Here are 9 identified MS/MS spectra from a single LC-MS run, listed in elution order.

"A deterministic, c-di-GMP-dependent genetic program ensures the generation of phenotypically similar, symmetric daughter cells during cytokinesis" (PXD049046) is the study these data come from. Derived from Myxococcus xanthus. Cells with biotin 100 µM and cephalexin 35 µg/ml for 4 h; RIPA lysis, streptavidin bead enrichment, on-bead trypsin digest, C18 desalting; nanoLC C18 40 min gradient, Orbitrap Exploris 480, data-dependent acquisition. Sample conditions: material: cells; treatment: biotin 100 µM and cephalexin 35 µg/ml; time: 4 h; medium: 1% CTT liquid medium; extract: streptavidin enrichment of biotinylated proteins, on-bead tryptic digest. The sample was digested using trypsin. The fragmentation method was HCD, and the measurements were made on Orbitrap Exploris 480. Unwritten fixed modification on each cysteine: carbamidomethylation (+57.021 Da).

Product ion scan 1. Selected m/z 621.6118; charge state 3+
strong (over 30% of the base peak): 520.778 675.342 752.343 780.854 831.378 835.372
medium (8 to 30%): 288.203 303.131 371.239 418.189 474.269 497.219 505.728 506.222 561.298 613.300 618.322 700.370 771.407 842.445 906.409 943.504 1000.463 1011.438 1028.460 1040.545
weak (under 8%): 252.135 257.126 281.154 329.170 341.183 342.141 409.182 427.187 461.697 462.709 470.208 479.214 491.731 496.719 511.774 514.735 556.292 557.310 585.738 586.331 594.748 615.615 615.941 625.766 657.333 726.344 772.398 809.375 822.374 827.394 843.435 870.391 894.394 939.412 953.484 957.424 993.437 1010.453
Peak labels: 288.203 -> y2 +LR; 474.269 -> y4 +GE; 561.298 -> y5 +S; 281.154 -> y5++; 618.322 -> y6 +G; 675.342 -> y7 +G; 835.372 -> y8 +C; 418.189 -> y8++; 906.409 -> y9 +A; 993.437 -> y10 +S; 497.219 -> y10++; 625.766 -> y12++ +PC; 752.343 -> y14++ +PR; 780.854 -> y15++ +G; 831.378 -> y16++ +T; 303.131 -> b3 +SNT; 613.300 -> b6 +GPR; 870.391 -> b8 +PC; 957.424 -> b9 +S; 479.214 -> b9++; 1028.460 -> b10 +A; 514.735 -> b10++; 594.748 -> b11++ +C; 657.333 -> y7-H2O; 329.170 -> y7-H2O++; 409.182 -> y8-H2O++; 822.374 -> y16-H2O++; 342.141 -> b4-H2O; 427.187 -> b8-NH3++; 939.412 -> b9-H2O; 470.208 -> b9-H2O++; 1010.453 -> b10-H2O; 1011.438 -> b10-NH3; 505.728 -> b10-H2O++; 506.222 -> b10-NH3++; 585.738 -> b11-H2O++; 1000.463 -> a10; 615.615 -> parent-H2O+++; 615.941 -> parent-NH3+++
Assignment: SNTGPRPCSACGGSGELR
Posterior probability: 99%
Modifications: only the fixed ones | Calculated monoisotopic mass: 1861.8159 Da | Explained intensity: 72% | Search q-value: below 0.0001 | From protein: Chaperone protein DnaJ (dnaJ, A0AAE6FVR3) | Position in protein: 161-178 | Organism: Myxococcus xanthus

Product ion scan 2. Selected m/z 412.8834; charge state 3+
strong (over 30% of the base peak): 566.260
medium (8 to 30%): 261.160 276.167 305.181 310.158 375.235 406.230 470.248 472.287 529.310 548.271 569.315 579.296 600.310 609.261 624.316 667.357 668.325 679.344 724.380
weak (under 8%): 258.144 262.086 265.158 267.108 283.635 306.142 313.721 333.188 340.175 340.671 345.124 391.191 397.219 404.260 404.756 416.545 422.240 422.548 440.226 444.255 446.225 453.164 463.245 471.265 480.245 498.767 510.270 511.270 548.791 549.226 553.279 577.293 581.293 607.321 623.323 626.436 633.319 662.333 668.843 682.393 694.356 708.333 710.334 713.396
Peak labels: 276.167 -> y2 +TR; 375.235 -> y3 +V; 472.287 -> y4 +P; 529.310 -> y5 +G; 265.158 -> y5++; 609.261 -> b6; 708.333 -> b7 +V
Assignment: GVAHEDVGPVTR
Posterior probability: 90%
Modifications: none | Calculated monoisotopic mass: 1235.6258 Da | Explained intensity: 11% | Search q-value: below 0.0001 | From protein: Ribose 5-phosphate isomerase B (rpiB, A0A4Y6BSR4) | Position in protein: 26-37 | Organism: Myxococcus xanthus
Probable co-eluting peptide: FICTTGK/2 at m/z 413.71, with 261.160 -> b2; 305.181 -> y3; 406.230 -> y4; 566.260 -> y5; 679.344 -> y6

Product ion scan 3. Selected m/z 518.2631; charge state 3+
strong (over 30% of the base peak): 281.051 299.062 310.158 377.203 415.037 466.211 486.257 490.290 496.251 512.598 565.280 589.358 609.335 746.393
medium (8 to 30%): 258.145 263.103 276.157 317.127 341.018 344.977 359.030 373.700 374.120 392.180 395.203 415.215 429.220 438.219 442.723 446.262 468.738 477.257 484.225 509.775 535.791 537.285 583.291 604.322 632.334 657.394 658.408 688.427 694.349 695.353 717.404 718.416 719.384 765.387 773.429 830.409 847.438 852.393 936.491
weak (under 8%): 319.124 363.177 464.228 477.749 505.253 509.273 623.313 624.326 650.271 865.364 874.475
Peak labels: 276.157 -> y2 +EK; 377.203 -> y3 +T; 490.290 -> y4 +I; 589.358 -> y5 +V; 688.427 -> y6 +V; 392.180 -> b3 +LYD; 650.271 -> b5 +EE; 865.364 -> b7 +SQ; 258.145 -> y2-H2O
Assignment: LYDEESQVVITEK
Posterior probability: 90%
Modifications: none | Calculated monoisotopic mass: 1551.7668 Da | Explained intensity: 12% | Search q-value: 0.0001

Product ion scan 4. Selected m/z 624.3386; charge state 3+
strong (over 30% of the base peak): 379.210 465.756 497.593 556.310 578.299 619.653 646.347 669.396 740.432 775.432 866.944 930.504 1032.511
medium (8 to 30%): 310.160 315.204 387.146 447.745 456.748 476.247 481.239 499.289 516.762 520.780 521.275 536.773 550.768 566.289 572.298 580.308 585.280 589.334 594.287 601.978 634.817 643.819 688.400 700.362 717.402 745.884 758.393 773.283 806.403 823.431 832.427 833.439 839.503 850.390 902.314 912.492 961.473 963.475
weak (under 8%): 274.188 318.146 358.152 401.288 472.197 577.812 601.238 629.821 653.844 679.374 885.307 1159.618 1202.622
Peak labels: 315.204 -> y3 +PAK; 499.289 -> y5 +PS; 556.310 -> y6 +G; 669.396 -> y7 +I; 740.432 -> y8 +A; 839.503 -> y9 +V; 577.812 -> y12++ +DEA; 717.402 -> b8; 832.427 -> b9 +D; 961.473 -> b10 +E; 481.239 -> b10++; 1032.511 -> b11 +A; 516.762 -> b11++; 566.289 -> b12++ +V; 1202.622 -> b13 +A
Assignment: GAPHVLAADEAVAIGPSPAK
Posterior probability: 90%
Modifications: none | Calculated monoisotopic mass: 1869.9949 Da | Explained intensity: 24% | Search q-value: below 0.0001

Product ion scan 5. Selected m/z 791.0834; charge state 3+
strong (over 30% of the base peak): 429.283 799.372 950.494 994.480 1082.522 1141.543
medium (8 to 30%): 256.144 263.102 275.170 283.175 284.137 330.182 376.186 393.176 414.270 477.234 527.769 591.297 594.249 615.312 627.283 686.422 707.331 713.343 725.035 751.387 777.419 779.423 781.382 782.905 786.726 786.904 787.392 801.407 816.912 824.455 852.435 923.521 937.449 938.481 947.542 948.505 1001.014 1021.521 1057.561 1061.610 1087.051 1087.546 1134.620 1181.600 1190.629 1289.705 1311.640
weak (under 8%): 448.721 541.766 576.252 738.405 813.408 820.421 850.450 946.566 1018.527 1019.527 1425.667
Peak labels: 429.283 -> y4; 686.422 -> y7 +GTV; 946.566 -> y9 +FL; 1061.610 -> y10 +D; 1190.629 -> y11 +E; 1289.705 -> y12 +V; 738.405 -> y13++ +W; 615.312 -> b5; 448.721 -> b8++ +PSP; 1082.522 -> b9 +W; 541.766 -> b9++; 1181.600 -> b10 +V; 591.297 -> b10++; 1425.667 -> b12 +ED; 713.343 -> b12++; 781.382 -> b7-H2O; 283.175 -> int. PGK; 376.186 -> int. DFL; 627.283 -> int. PWVED
Assignment: RLEESPSPWVEDFLGTVPGKK
Posterior probability: 90%
Modifications: none | Calculated monoisotopic mass: 2370.2220 Da | Explained intensity: 30% | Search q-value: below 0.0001

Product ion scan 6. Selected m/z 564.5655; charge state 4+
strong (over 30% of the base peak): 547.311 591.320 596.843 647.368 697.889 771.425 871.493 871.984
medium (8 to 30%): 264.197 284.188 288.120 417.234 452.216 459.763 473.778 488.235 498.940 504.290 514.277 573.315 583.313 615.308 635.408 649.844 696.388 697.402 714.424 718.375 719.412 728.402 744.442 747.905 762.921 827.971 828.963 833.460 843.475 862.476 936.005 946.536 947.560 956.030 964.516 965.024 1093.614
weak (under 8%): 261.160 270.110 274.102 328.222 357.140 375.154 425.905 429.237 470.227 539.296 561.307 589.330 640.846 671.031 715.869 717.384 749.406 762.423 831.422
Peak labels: 504.290 -> y5; 591.320 -> y6 +S; 719.412 -> y7 +K; 833.460 -> y8 +N; 417.234 -> y8++; 946.536 -> y9 +L; 473.778 -> y9++; 1093.614 -> y10 +F; 547.311 -> y10++; 596.843 -> y11++ +V; 647.368 -> y12++ +T; 697.889 -> y13++ +T; 771.425 -> y14++ +F; 827.971 -> y15++ +L; 871.493 -> y16++ +S; 936.005 -> y17++ +E; 964.516 -> y18++ +G; 328.222 -> b3 +LLT; 573.315 -> y6-H2O; 762.423 -> y14-H2O++; 762.921 -> y14-NH3++; 862.476 -> y16-H2O++; 583.313 -> b6-H2O; 696.388 -> b7-H2O; 843.475 -> b8-H2O; 261.160 -> int. LF; 270.110 -> int. TGE-H2O; 274.102 -> int. GES; 288.120 -> int. TGE; 375.154 -> int. TGES; 965.024 -> y18++ isotope
Assignment: LLTGESLFTTVFLNKSGSGKR
Posterior probability: 99%
Modifications: none | Calculated monoisotopic mass: 2254.2321 Da | Explained intensity: 69% | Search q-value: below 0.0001 | From protein: TIGR00266 family protein (HNV28_21190, A0A7Y4IL45) | Position in protein: 70-90 | Organism: Myxococcus xanthus

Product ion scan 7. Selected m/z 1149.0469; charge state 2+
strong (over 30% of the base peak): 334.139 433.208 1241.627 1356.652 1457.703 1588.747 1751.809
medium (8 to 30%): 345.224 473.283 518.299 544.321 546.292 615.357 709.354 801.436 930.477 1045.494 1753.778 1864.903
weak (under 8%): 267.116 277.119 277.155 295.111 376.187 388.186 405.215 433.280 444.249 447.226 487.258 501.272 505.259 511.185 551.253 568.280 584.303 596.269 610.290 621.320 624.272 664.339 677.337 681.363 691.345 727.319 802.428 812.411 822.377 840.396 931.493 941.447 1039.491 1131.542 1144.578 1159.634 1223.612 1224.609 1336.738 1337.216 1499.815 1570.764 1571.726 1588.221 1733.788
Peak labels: 345.224 -> y3 +GLR; 473.283 -> y4 +Q; 544.321 -> y5 +A; 615.357 -> y6 +A; 801.436 -> y7 +W; 930.477 -> y8 +E; 1045.494 -> y9 +D; 1144.578 -> y10 +V; 1241.627 -> y11 +P; 621.320 -> y11++; 1356.652 -> y12 +D; 1457.703 -> y13 +T; 1588.747 -> y14 +M; 1751.809 -> y15 +Y; 1864.903 -> y16 +L; 334.139 -> b3 +GFE; 433.208 -> b4 +V; 546.292 -> b5 +L; 709.354 -> b6 +Y; 840.396 -> b7 +M; 941.447 -> b8 +T; 1753.778 -> b15; 1223.612 -> y11-H2O; 1224.609 -> y11-NH3; 1571.726 -> y14-NH3; 1733.788 -> y15-H2O; 691.345 -> b6-H2O; 822.377 -> b7-H2O; 405.215 -> a4; 518.299 -> a5; 681.363 -> a6; 267.116 -> int. YM-CO; 277.119 -> int. FE; 277.155 -> int. LY; 295.111 -> int. YM; 376.187 -> int. FEV; 511.185 -> int. YMTD
Assignment: GFEVLYMTDPVDEWAAQGLR
Posterior probability: 99%
Modifications: none | Calculated monoisotopic mass: 2296.0834 Da | Explained intensity: 86% | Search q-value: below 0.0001 | From protein: Chaperone protein HtpG (htpG, Q1CZI7) | Position in protein: 459-478 | Organism: Myxococcus xanthus

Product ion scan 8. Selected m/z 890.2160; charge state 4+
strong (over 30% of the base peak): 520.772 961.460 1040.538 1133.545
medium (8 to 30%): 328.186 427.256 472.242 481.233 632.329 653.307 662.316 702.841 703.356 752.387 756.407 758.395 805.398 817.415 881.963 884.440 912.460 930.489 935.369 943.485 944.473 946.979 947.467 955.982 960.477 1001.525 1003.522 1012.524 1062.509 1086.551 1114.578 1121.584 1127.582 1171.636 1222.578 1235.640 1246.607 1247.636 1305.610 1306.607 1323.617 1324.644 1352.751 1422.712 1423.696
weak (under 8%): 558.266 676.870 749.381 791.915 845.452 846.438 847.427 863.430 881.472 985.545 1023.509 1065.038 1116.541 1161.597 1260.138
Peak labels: 846.438 -> y9; 943.485 -> y10 +P; 1040.538 -> y11 +P; 520.772 -> y11++; 472.242 -> b4; 749.381 -> b13++; 912.460 -> b16++ +QVV; 955.982 -> b17++ +S; 1012.524 -> b18++ +I; 1023.509 -> y11-NH3; 1121.584 -> y12-H2O; 946.979 -> b17-H2O++; 947.467 -> b17-NH3++; 1003.522 -> b18-H2O++; 1127.582 -> b20-H2O++
Assignment: ELTQNAHKYPSIDQVVSIFTFVPPAETAAANAK
Posterior probability: 90%
Modifications: none | Calculated monoisotopic mass: 3556.8202 Da | Explained intensity: 33% | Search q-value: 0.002

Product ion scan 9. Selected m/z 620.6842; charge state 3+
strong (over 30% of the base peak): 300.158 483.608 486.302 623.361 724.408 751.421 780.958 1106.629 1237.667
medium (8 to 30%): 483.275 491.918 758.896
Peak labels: 486.302 -> y4; 623.361 -> y5 +H; 751.421 -> y6 +Q; 1106.629 -> y9 +ELL; 724.408 -> y12++ +PIM; 300.158 -> b3 +GLE
Assignment: GLELPIMELLQHPTIR
Posterior probability: 90%
Modifications: none | Calculated monoisotopic mass: 1859.0339 Da | Explained intensity: 63% | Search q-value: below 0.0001 | From protein: Non-ribosomal peptide synthetase (MXAN_3618, Q1D6B8) | Position in protein: 3199-3214 | Organism: Myxococcus xanthus